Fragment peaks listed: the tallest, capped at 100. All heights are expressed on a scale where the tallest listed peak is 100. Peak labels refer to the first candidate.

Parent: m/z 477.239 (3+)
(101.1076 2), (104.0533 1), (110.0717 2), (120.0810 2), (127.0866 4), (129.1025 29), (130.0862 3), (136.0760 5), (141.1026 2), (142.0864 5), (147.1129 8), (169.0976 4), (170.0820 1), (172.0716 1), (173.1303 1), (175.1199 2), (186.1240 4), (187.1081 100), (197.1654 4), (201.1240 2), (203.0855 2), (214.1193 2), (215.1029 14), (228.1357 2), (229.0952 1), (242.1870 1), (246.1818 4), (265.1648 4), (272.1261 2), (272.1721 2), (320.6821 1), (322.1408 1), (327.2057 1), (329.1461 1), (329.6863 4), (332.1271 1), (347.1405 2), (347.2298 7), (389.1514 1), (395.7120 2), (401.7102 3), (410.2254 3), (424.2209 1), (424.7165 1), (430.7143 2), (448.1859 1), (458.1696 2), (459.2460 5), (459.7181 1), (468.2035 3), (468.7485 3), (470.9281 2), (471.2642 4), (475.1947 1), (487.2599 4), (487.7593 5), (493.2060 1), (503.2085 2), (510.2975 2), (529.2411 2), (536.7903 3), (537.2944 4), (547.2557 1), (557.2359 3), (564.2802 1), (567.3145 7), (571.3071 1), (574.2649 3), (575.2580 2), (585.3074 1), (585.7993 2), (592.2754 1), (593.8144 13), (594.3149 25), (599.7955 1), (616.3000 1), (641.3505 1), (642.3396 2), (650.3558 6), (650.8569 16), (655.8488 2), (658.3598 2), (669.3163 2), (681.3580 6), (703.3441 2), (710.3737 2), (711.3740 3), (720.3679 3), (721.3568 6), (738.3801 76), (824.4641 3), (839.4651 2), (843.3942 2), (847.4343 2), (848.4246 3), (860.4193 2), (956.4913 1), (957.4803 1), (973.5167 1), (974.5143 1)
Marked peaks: 101.1076 [a1]; 120.0810 [immonium F]; 129.1025 [y1-18]; 130.0862 [y1-17]; 136.0760 [immonium Y]; 147.1129 [y1]; 187.1081 [y3-17^2]; 424.2209 [internal-LYF]; 487.2599 [y4-17]; 503.2085 [b5]; 616.3000 [b6]
Hits:
  KSGDDLYFNDKK | 0.75

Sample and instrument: The study's record names Nitratidesulfovibrio vulgaris str. Hildenborough and Methanococcus maripaludis S2. Sample details: treatment: monoculture; material: whole cells; medium: CCMA medium, anaerobic, 37 °C; time: stationary phase. Proteins were cut into peptides with trypsin. The measurements used Orbitrap Exploris 480 as the mass spectrometer and HCD for fragmentation.